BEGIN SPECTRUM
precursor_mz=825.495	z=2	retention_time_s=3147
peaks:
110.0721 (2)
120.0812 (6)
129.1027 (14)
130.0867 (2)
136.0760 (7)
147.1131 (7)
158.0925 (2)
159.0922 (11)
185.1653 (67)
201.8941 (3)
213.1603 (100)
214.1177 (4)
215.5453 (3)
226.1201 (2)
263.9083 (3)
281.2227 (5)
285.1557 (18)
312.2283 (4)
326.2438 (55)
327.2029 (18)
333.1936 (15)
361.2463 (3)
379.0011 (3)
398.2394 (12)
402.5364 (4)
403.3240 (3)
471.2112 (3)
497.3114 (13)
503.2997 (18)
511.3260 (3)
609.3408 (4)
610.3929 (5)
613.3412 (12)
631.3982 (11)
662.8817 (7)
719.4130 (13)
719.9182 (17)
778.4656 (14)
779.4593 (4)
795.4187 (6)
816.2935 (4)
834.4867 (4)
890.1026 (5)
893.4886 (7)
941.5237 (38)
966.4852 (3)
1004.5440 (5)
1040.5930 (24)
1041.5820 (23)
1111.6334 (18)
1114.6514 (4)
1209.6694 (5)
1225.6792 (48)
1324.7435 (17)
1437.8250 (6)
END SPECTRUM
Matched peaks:
* 120.0812 = immonium F
* 129.1027 = y1-H2O
* 130.0867 = y1-NH3
* 136.0760 = immonium Y
* 147.1131 = y1
* 159.0922 = immonium W
* 185.1653 = a2
* 213.1603 = b2
* 214.1177 = internal VN
* 285.1557 = internal VNA
* 312.2283 = internal VLV
* 326.2438 = b3
* 327.2029 = internal LVN
* 333.1936 = y2
* 398.2394 = internal LVNA
* 503.2997 = y4
* 610.3929 = b6
* 613.3412 = y10^2
* 631.3982 = y5
* 662.8817 = y11^2
* 719.4130 = y12^2
* 719.9182 = y12^2+i
* 778.4656 = y6
* 941.5237 = y7
* 1040.5930 = y8
* 1111.6334 = y9
* 1225.6792 = y10
* 1324.7435 = y11
* 1437.8250 = y12
Candidate: LVLVNAVYFKGLWK (almost certain)
Chemical formula: C83H128N18O17
Intensity explained: 82%
Backbone bonds with an ion: 11 of 13
Protein match: Glia-derived nexin (SERPINE2, P07093)
Residues: 181-194
Measured neutral mass: 1648.975 Da
Order taken from the database: L1-V2, G11-L12

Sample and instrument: The sample comes from Homo sapiens. The sample was digested using trypsin. The peptide ions were fragmented by HCD.